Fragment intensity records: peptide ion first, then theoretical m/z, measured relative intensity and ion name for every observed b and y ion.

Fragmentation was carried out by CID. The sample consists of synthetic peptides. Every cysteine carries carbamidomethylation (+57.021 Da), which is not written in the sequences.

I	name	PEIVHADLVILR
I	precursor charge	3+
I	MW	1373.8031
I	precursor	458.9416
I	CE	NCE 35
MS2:
- [175.119, 4] (y1)
- [201.147, 4] (y3^2+)
- [227.103, 16] (b2)
- [250.681, 1] (y4^2+)
- [288.203, 62] (y2)
- [324.179, 19] (b6^2+)
- [340.187, 14] (b3)
- [364.737, 4] (y6^2+)
- [381.693, 100] (b7^2+)
- [400.255, 20] (y7^2+)
- [401.287, 68] (y3)
- [438.235, 97] (b8^2+)
- [439.255, 23] (b4)
- [468.785, 26] (y8^2+)
- [487.769, 12] (b9^2+)
- [500.355, 47] (y4)
- [518.319, 15] (y9^2+)
- [544.311, 7] (b10^2+)
- [574.861, 64] (y10^2+)
- [576.314, 19] (b5)
- [600.853, 3] (b11^2+)
- [613.440, 34] (y5)
- [639.382, 31] (y11^2+)
- [647.351, 3] (b6)
- [728.466, 35] (y6)
- [762.378, 8] (b7)
- [799.504, 24] (y7)
- [875.462, 7] (b8)
- [936.562, 3] (y8)
- [974.531, 3] (b9)
$$$$

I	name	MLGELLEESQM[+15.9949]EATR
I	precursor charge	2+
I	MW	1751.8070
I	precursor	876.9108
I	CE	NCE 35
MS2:
- [276.167, 6] (y2)
- [302.153, 1] (b3)
- [347.204, 10] (y3)
- [431.196, 8] (b4)
- [476.246, 16] (y4)
- [544.280, 14] (b5)
- [605.274, 3] (y10^2+)
- [623.282, 24] (y5)
- [657.364, 23] (b6)
- [661.816, 3] (y11^2+)
- [726.338, 3] (y12^2+)
- [751.340, 23] (y6)
- [754.849, 10] (y13^2+)
- [786.407, 25] (b7)
- [811.391, 6] (y14^2+)
- [838.372, 72] (y7)
- [915.449, 25] (b8)
- [967.415, 73] (y8)
- [1002.481, 9] (b9)
- [1096.458, 100] (y9)
- [1130.540, 10] (b10)
- [1209.542, 55] (y10)
- [1277.575, 11] (b11)
- [1322.626, 22] (y11)
- [1406.618, 12] (b12)
- [1451.668, 1] (y12)
- [1477.655, 13] (b13)
- [1508.690, 5] (y13)
- [1578.703, 8] (b14)
$$$$

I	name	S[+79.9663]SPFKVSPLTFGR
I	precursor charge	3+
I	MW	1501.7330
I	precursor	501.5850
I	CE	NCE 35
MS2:
- [175.119, 3] (y1)
- [190.108, 3] (y3^2+)
- [232.140, 7] (y2)
- [240.632, 11] (y4^2+)
- [255.038, 4] (b2)
- [297.174, 1] (y5^2+)
- [314.131, 3] (b5^2+)
- [345.700, 75] (y6^2+)
- [352.090, 1] (b3)
- [363.665, 2] (b6^2+)
- [379.209, 36] (y3)
- [389.216, 23] (y7^2+)
- [407.181, 27] (b7^2+)
- [438.751, 5] (y8^2+)
- [455.707, 20] (b8^2+)
- [480.257, 100] (y4)
- [512.249, 10] (b9^2+)
- [562.773, 30] (b10^2+)
- [576.332, 3] (y10^2+)
- [593.341, 8] (y5)
- [624.859, 34] (y11^2+)
- [627.254, 19] (b5)
- [636.307, 3] (b11^2+)
- [664.818, 3] (b12^2+)
- [668.375, 2] (y12^2+)
- [690.393, 22] (y6)
- [726.322, 12] (b6)
- [777.425, 4] (y7)
- [813.354, 24] (b7)
- [910.407, 3] (b8)
- [1023.491, 5] (b9)
$$$$

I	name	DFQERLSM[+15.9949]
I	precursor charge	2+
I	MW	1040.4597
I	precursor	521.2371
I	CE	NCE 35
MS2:
- [166.053, 22] (y1)
- [253.085, 64] (y2)
- [261.639, 7] (y4^2+)
- [263.103, 2] (b2)
- [366.169, 21] (y3)
- [390.189, 2] (y6^2+)
- [395.198, 2] (b6^2+)
- [438.714, 4] (b7^2+)
- [651.313, 2] (y5)
- [676.305, 27] (b5)
- [779.372, 8] (y6)
- [789.389, 100] (b6)
- [876.421, 51] (b7)
$$$$

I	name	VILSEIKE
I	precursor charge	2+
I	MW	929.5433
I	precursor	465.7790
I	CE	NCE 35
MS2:
- [148.060, 4] (y1)
- [213.160, 36] (b2)
- [276.155, 4] (y2)
- [326.244, 9] (b3)
- [359.703, 4] (y6^2+)
- [389.239, 6] (y3)
- [392.252, 4] (b7^2+)
- [413.276, 9] (b4)
- [518.282, 3] (y4)
- [542.318, 4] (b5)
- [605.314, 21] (y5)
- [655.403, 10] (b6)
- [718.398, 100] (y6)
- [783.497, 14] (b7)
- [831.482, 2] (y7)
$$$$

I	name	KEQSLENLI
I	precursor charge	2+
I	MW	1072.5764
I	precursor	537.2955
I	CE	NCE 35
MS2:
- [245.186, 18] (y2)
- [258.145, 3] (b2)
- [293.663, 2] (b5^2+)
- [358.185, 7] (b6^2+)
- [359.229, 16] (y3)
- [386.203, 16] (b3)
- [415.206, 12] (b7^2+)
- [471.748, 100] (b8^2+)
- [473.235, 13] (b4)
- [488.271, 41] (y4)
- [586.320, 56] (b5)
- [601.356, 8] (y5)
- [688.388, 16] (y6)
- [715.362, 49] (b6)
- [816.446, 5] (y7)
- [829.405, 58] (b7)
- [942.489, 52] (b8)
- [945.489, 2] (y8)
$$$$

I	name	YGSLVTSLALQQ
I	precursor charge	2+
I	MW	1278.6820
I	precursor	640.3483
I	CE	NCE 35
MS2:
- [275.135, 42] (y2)
- [308.124, 3] (b3)
- [388.219, 53] (y3)
- [421.208, 5] (b4)
- [459.256, 100] (y4)
- [520.277, 69] (b5)
- [572.340, 21] (y5)
- [621.324, 50] (b6)
- [659.372, 50] (y6)
- [708.356, 13] (b7)
- [760.420, 100] (y7)
- [821.440, 94] (b8)
- [859.488, 14] (y8)
- [892.477, 76] (b9)
- [972.572, 3] (y9)
- [1005.562, 95] (b10)
- [1116.626, 6] (y11)
- [1133.620, 99] (b11)
$$$$